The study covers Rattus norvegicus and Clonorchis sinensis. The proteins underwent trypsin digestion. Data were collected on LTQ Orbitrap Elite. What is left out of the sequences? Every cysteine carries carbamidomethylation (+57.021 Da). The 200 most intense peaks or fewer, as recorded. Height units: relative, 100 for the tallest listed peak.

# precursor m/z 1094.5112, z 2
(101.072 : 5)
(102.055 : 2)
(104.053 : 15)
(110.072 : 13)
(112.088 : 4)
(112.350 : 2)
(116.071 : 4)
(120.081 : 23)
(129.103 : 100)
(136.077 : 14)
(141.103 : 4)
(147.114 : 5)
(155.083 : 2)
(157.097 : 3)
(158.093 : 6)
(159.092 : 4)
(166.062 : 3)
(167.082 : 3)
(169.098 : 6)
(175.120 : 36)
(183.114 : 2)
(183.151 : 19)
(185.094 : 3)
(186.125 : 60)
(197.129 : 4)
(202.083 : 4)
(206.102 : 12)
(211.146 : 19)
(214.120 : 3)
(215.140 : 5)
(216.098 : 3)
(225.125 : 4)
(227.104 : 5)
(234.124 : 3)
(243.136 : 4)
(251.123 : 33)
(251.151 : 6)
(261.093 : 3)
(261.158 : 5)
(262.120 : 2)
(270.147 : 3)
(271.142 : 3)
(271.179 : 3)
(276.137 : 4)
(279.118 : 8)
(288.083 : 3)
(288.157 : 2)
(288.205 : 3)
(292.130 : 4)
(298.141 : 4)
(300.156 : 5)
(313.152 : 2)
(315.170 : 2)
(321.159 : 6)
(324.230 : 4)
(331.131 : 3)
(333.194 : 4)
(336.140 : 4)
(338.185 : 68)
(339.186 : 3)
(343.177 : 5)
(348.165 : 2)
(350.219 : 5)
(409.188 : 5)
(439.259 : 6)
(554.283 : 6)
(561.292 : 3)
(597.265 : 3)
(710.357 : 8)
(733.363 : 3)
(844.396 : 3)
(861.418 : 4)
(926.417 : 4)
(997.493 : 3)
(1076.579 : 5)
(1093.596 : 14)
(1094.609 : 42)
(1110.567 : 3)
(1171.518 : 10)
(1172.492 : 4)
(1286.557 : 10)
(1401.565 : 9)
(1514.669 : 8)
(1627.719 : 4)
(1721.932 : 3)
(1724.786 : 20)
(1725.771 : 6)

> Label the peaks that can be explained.
immonium E 102.055; immonium M 104.053; immonium R-NH3 112.088; immonium F 120.081; immonium Y 136.077; y1-NH3 158.093; y1 175.120; int(PL-CO) 183.151; int(GK) 186.125; int(NS) 202.083; int(PL) 211.146; int(EL-CO) 215.140; int(EL-H2O) 225.125; int(EL) 243.136; a2 251.123; b2 279.118; y2-NH3 321.159; int(PLL) 324.230; int(FGK) 333.194; b3 336.140; y2 338.185; y2 M+1 339.186; int(PLLD) 439.259; int(PLLDD) 554.283; b5 561.292; y5 597.265; y6 710.357; y8 926.417; y10 1171.518; y11 1286.557; y12 1401.565; y13 1514.669; y14 1627.719; y15 1724.786

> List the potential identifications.
MFGKPLLDDMNSELSGDYR [confident, 99%]